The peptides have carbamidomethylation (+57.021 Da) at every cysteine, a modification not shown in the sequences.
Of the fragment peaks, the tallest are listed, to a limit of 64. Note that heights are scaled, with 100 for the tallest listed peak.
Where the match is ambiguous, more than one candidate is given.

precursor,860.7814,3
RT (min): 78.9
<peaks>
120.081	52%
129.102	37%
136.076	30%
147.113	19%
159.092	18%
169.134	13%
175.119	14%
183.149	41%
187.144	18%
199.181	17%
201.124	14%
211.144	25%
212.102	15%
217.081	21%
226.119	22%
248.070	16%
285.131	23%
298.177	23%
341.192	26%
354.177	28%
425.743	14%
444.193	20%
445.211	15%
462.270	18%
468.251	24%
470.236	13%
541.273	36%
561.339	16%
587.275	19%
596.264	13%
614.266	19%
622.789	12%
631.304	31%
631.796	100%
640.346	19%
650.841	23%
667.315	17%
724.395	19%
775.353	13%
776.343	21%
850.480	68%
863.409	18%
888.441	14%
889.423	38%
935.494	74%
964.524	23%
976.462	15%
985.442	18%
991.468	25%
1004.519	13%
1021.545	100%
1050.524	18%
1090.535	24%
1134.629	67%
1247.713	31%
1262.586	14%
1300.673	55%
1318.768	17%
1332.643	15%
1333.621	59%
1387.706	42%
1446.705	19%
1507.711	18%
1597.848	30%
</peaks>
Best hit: HFATFGN[+0.9840]LSTNAAILGNPLVAEHGK
Estimated probability: 0.80
Also possible: none
Fragment matches: 120.081 imm. F; 129.102 y1-H2O+; 147.113 y1+; 183.149 int. PL-CO; 201.124 int. LS; 211.144 int. PL; 212.102 int. NP; 285.131 b2+; 341.192 y3+; 425.743 y8++; 445.211 b8++; 470.236 y4+; 541.273 y5+; 587.275 b11-H2O++; 622.789 b12-H2O++; 631.796 b12++; 640.346 y6+; 667.315 b13++; 776.343 b7+; 850.480 y8+; 889.423 b8+; 964.524 y9+; 976.462 b9+; 1004.519 y10-NH3+; 1021.545 y10+; 1134.629 y11+; 1247.713 y12+; 1262.586 b12+; 1318.768 y13+; 1333.621 b13+; 1446.705 b14+

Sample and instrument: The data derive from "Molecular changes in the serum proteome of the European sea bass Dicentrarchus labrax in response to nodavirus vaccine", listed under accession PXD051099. Biological source: Dicentrarchus labrax. The sample: material: blood serum. Proteins were proteolysed with trypsin. The mass spectrometer was Orbitrap Exploris 480.